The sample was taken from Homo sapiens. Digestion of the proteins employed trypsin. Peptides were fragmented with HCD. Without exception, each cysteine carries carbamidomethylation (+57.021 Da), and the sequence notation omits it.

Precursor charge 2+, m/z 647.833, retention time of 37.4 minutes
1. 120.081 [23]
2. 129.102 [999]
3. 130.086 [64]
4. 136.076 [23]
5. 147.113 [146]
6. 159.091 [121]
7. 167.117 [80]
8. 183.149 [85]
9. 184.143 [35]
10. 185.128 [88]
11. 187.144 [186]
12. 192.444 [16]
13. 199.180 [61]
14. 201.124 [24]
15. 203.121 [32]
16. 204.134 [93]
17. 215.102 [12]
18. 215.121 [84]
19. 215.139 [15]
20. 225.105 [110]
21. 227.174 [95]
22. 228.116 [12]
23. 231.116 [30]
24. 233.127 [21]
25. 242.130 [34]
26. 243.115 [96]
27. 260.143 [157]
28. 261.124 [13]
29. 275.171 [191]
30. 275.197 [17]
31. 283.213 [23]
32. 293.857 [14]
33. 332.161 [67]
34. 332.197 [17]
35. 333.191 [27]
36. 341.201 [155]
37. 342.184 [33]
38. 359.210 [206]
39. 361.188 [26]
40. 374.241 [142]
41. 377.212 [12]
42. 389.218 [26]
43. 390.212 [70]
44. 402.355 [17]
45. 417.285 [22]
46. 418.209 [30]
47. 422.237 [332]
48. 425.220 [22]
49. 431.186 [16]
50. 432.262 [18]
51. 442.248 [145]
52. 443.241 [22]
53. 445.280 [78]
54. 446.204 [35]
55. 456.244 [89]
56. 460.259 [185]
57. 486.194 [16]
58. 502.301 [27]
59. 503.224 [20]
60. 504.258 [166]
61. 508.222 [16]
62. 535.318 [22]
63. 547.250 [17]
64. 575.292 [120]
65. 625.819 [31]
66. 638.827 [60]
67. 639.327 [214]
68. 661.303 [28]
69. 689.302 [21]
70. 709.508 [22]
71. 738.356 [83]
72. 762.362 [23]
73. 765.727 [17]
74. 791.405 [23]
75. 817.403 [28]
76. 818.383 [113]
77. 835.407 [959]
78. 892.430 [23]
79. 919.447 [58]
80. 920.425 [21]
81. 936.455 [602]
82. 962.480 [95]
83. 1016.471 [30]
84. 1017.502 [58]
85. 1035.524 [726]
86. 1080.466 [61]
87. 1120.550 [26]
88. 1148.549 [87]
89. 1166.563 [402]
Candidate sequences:
1. KMVTPYANGWK, probability 99%
Mods: none; Elemental formula: C60H91N15O15S; Calculated monoisotopic mass: 1293.6540 Da; Protein: RNA binding protein fox-1 homolog 2 (RBFOX2, O43251); Species: Homo sapiens
Fragment annotation: 129.102 y1-H2O, 835.407 y7, 1035.524 y9, 936.455 y8, 1166.563 y10, 359.210 b3, 460.259 b4, 504.258 y4, 260.143 b2, 341.201 b3-H2O, 147.113 y1, 442.248 b4-H2O, 159.091 imm W, 575.292 y5, 818.383 y7-NH3, 243.115 b2-NH3, 962.480 b9, 1148.549 b10, 738.356 y6, 390.212 y3, 332.161 internal MVT, 130.086 y1-NH3, 638.827 p-H2O(2+), 446.204 internal PYAN, 242.130 b2-H2O, 342.184 b3-NH3, 203.121 internal MV-CO, 418.209 y7(2+), 231.116 internal MV, 333.191 y2, 201.124 internal VT, 136.076 imm Y, 791.405 b7, 689.302 internal PYANGW, 233.127 internal PY-CO, 503.224 internal PYANG, 432.262 a4, 261.124 internal PY